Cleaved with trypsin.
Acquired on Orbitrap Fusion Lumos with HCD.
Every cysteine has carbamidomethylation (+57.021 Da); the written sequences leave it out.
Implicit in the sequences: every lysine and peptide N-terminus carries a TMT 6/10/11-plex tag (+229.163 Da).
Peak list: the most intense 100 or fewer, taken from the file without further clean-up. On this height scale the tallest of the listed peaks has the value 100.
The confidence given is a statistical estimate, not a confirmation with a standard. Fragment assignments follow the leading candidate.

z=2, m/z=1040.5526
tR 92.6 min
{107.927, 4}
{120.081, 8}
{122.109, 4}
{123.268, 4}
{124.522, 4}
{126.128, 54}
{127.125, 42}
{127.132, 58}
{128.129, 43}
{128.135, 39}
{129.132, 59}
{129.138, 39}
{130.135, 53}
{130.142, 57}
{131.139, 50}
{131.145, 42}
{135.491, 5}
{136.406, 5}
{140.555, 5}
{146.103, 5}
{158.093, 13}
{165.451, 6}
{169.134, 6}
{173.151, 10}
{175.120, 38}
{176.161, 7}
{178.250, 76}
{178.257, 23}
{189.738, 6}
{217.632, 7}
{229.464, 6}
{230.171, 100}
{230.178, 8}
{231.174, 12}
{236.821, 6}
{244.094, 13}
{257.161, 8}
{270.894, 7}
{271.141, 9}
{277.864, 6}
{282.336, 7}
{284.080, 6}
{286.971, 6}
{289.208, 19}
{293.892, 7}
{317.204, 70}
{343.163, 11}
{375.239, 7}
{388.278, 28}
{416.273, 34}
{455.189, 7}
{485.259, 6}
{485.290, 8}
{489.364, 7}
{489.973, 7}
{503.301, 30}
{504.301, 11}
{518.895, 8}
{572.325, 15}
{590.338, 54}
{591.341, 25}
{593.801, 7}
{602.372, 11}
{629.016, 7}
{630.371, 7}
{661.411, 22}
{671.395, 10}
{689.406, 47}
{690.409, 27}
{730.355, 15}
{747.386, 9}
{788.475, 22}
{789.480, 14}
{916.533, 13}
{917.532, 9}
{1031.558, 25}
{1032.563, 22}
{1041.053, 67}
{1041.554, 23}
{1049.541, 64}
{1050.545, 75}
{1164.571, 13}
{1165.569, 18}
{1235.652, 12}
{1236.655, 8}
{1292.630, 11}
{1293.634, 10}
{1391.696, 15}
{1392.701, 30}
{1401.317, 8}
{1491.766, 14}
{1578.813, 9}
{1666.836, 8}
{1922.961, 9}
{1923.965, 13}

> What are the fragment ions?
{"120.081": "F immonium", "126.128": "reporter ion", "127.125": "reporter ion", "127.132": "reporter ion", "128.129": "reporter ion", "128.135": "reporter ion", "129.132": "reporter ion", "129.138": "reporter ion", "130.135": "reporter ion", "130.142": "reporter ion", "131.139": "reporter ion", "131.145": "reporter ion", "158.093": "y1-NH3", "175.120": "y1", "230.171": "whole tag", "231.174": "whole tag+i", "244.094": "int(QD)", "257.161": "y2-NH3", "271.141": "int(GVN)", "289.208": "a1", "317.204": "b1", "343.163": "int(VQD)", "375.239": "y3", "388.278": "a2", "416.273": "b2", "485.290": "b3-H2O", "503.301": "b3", "504.301": "b3+i", "572.325": "b4-H2O", "590.338": "b4", "591.341": "b4+i", "661.411": "a5", "671.395": "b5-H2O", "689.406": "b5", "690.409": "b5+i", "788.475": "b6", "789.480": "b6+i", "916.533": "b7", "917.532": "b7+i", "1031.558": "b8", "1032.563": "b8+i", "1049.541": "y9", "1050.545": "y9+i", "1164.571": "y10", "1165.569": "y10+i", "1235.652": "b10", "1236.655": "b10+i", "1292.630": "y11", "1293.634": "y11+i", "1391.696": "y12"}

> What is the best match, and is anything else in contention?
SVSSVVQDFGVNEQTVR
Match confidence: very high, 99%

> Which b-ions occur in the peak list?
b1, b2, b3, b4, b5, b6, b7, b8 and b10.

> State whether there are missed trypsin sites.
Missed sites: 0.

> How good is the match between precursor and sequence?
Compared with the calculated m/z (1040.5472), the error amounts to +5.1 ppm.

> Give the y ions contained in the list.
y1, y3, y9, y10, y11 and y12.